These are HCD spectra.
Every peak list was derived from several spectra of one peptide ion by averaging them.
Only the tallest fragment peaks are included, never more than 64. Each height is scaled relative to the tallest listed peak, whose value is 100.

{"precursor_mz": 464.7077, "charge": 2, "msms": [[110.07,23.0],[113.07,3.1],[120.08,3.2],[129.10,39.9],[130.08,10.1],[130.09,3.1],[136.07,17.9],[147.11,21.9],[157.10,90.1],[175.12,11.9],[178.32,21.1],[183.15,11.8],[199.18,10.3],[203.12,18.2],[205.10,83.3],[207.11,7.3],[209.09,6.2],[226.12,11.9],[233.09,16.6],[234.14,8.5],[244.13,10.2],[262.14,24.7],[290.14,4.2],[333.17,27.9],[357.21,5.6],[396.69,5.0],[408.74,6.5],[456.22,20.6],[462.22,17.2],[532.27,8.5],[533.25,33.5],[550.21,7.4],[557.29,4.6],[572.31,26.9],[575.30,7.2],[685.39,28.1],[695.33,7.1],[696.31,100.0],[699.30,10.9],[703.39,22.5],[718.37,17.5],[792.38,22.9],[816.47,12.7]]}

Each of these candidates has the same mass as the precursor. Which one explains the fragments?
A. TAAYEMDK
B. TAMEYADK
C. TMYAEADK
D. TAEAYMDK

C. Counting the matched b and y ions gives 3 for A, 3 for B, 7 for C and 2 for D.

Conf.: secure
Peak annotations: 147.11 y1; 262.14 y2; 333.17 y3; 462.22 y4; 533.25 y5; 696.31 y6; 233.09 b2; 129.10 y1-H2O; 130.08 y1-NH3; 244.13 y2-H2O; 205.10 a2; 136.07 Y immonium